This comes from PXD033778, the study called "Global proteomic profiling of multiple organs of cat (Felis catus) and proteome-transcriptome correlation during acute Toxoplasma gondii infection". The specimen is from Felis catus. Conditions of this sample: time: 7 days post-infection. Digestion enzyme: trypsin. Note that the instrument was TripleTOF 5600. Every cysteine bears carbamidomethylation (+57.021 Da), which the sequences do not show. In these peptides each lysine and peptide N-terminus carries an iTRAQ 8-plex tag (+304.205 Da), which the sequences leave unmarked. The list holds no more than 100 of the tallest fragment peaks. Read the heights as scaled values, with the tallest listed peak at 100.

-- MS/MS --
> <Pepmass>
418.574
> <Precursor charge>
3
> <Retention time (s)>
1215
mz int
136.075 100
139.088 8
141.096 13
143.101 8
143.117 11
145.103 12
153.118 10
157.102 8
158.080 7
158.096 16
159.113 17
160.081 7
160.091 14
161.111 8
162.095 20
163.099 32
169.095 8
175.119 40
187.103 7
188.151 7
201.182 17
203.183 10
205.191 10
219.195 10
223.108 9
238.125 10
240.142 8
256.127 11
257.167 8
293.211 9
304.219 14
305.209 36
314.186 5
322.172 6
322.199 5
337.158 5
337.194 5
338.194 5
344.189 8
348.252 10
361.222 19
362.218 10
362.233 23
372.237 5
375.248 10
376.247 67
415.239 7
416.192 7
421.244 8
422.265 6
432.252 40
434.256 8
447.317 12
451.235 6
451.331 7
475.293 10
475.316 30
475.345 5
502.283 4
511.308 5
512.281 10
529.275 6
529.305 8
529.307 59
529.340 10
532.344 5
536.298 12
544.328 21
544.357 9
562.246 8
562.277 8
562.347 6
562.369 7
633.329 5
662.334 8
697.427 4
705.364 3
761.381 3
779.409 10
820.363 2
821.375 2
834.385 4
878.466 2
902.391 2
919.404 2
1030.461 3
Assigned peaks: {"y1 +R": 175.119, "y3 +SV": 361.222, "y4 +A": 432.252, "y5 +P": 529.307, "y7 +SY": 779.409, "y8 +V": 878.466, "b1 +A": 376.247, "b2 +V": 475.316, "b3 +S": 562.347, "y3-NH3": 344.189, "y5-NH3": 512.281, "y7-H2O": 761.381, "a1": 348.252, "a2": 447.317, "internal PAS": 256.127, "Y immonium": 136.075, "tag ion": 305.209}
Ranked matches:
#1 AVSYPASVR, 99%
Mods: only the fixed ones
Monoisotopic mass: 1252.7082 Da
Intensity explained: 44%
Taxon: Felis catus
Observed mass: 1252.700 Da
Residues whose order the peaks leave open: S7-V8